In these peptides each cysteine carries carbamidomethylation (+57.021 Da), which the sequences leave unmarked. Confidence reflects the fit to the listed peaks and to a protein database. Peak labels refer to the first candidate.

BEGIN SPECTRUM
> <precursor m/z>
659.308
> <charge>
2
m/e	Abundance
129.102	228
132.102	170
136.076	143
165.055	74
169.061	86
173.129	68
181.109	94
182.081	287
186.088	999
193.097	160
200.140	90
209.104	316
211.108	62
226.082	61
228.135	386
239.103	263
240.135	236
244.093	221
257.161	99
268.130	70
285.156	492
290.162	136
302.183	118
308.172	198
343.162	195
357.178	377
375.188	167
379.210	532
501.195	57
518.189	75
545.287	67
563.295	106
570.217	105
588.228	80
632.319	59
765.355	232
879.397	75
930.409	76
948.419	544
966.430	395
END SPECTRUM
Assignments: Y immonium at 136.076, a2 at 181.109, y1 at 182.081, b2 at 209.104, y2 at 239.103, b3-H2O at 290.162, b3 at 308.172, internal APSS at 343.162, b4 at 379.210, internal PSSDN at 501.195, b6-H2O at 545.287, b6 at 563.295, internal PSSDNS at 588.228, b7-H2O at 632.319, b8 at 765.355, b9 at 879.397, b10-H2O at 948.419, b10 at 966.430
Top candidate: HAVAPSSDNSIGY
ID confidence: 99%
Chemical formula: C56H84N16O21
Monoisotopic mass: 1316.5997 Da
Matched intensity: 46%
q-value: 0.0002
Protein's organism: Caenorhabditis elegans
Residues the ladder does not order: H1-A2, P5-S6, S7-D8

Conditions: The sample is from Caenorhabditis elegans. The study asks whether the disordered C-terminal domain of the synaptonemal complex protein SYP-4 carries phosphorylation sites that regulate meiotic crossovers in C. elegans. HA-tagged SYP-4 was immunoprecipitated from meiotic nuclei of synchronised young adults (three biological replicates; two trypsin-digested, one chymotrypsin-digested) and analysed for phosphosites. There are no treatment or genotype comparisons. Sample details: strain: syp-4::ha(ie29); gfp::cosa-1(meIs8); genotype: HA-tagged SYP-4, GFP-tagged COSA-1; material: meiotic nuclei from germline; time: young adult (48 hours after L1); medium: peptone-enriched nematode growth medium with E. coli OP50; treatment: bait: anti-HA antibody (SYP-4::HA); extract: anti-HA immunoprecipitation, in-gel digestion. Digestion: chymotrypsin.